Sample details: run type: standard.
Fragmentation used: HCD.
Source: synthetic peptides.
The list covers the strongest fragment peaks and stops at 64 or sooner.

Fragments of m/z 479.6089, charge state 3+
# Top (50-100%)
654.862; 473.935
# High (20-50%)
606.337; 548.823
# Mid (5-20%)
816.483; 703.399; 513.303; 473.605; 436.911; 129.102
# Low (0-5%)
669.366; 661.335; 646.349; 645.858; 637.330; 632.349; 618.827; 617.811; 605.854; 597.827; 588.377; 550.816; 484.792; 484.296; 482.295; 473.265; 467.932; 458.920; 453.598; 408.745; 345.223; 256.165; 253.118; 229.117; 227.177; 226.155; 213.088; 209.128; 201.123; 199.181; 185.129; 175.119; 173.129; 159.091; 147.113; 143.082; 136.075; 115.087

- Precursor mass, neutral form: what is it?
  (m/z − 1.00728) × 3 = 1435.805 Da.

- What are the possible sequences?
  KPDAGPAWLRGLR
Confidence: firm
Other contenders: -

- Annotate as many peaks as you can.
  [(159.091, "imm W"), (175.119, "y1"), (209.128, "b2-NH3"), (213.088, "internal PD"), (226.155, "b2"), (345.223, "y3"), (436.911, "y12 3+"), (473.605, "parent-H2O 3+"), (473.935, "parent-NH3 3+"), (484.296, "y4-NH3"), (484.792, "y8 2+"), (513.303, "y9 2+"), (548.823, "y10 2+"), (597.827, "y11-NH3 2+"), (606.337, "y11 2+"), (637.330, "b7"), (645.858, "y12-H2O 2+"), (646.349, "y12-NH3 2+"), (654.862, "y12 2+")]